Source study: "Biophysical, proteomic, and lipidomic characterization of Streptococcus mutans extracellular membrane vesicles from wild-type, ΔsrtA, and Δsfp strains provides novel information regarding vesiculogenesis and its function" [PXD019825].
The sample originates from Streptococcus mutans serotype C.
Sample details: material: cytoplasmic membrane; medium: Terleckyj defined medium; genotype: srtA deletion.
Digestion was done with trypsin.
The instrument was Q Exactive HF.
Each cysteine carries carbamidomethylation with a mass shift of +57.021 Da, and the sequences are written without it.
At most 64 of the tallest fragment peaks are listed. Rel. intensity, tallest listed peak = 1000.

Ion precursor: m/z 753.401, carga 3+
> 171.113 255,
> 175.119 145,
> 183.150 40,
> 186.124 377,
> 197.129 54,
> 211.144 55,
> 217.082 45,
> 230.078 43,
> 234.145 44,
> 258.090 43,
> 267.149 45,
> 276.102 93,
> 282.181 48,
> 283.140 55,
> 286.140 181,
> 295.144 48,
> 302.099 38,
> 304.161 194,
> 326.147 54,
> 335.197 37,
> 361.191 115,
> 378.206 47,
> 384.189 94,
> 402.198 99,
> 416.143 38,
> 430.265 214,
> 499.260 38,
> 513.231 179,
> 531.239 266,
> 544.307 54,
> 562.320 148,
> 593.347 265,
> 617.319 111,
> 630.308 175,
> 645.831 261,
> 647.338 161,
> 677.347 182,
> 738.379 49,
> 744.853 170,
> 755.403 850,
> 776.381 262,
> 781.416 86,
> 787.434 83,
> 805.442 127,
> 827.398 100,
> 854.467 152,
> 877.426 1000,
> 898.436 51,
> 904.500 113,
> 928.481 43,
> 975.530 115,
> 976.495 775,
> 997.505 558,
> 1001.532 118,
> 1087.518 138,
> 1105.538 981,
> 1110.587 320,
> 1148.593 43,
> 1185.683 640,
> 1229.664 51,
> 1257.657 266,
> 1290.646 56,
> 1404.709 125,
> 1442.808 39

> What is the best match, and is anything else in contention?
VAAADRINADIFFVPNNPVSK
Certainty: near certain, 99%

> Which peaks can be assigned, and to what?
234.145 y2
430.265 y4
544.307 y5
755.403 y7
378.206 y7^2
854.467 y8
1001.532 y9
1148.593 y10
781.416 y14^2
171.113 b2
997.505 b10
499.260 b10^2
1110.587 b11
1257.657 b12
1404.709 b13
738.379 y7-NH3
1229.664 a12
326.147 PNN internal
Probable co-eluting peptide: GIDADNVMSGIPLAVKDNISTK (3+), giving b3 286.140, y5 562.320, y6 677.347, y7 805.442, y11 1185.683